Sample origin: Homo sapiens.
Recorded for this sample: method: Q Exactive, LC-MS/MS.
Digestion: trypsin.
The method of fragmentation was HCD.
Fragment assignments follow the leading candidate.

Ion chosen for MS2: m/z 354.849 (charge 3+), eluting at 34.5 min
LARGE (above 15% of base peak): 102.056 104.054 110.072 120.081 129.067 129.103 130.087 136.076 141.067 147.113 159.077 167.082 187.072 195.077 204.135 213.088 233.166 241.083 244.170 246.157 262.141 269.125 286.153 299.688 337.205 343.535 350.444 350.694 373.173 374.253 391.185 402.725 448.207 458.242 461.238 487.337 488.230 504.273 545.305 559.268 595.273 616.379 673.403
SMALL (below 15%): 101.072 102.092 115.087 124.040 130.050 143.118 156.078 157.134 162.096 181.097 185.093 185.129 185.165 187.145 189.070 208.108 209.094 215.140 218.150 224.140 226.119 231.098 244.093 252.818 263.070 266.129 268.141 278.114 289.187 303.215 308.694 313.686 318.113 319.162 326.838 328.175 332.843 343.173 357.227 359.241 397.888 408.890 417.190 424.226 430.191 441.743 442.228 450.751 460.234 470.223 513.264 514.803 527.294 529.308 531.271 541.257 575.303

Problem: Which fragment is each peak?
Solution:
| m/z | ion |
|---|---|
| 147.113 | y(1) |
| 303.215 | y(2) |
| 374.253 | y(3) |
| 487.337 | y(4) |
| 244.170 | y(4)++ |
| 616.379 | y(5) |
| 308.694 | y(5)++ |
| 673.403 | y(6) |
| 337.205 | y(6)++ |
| 402.725 | y(7)++ |
| 129.103 | y(1)-H2O |
| 130.087 | y(1)-NH3 |
| 357.227 | y(3)-NH3 |
| 299.688 | y(5)-H2O++ |
| 458.242 | y(8)-H2O++ |
| 241.083 | b(2)-H2O |
| 102.056 | a(1) |
| 231.098 | a(2) |
| 318.113 | int EMG |
| 104.054 | imm. M |

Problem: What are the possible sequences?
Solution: {"EEMGELARK": "very strong, 99%"}

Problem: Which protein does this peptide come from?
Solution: Unconventional myosin-XVIIIa (MYO18A, Q92614), residues 1885 to 1893.

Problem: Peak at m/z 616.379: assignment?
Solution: The signal at m/z 616.379 corresponds to y(5), namely the last 5 residues (ELARK), charge 1+.

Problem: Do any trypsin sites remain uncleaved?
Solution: 1: after R8.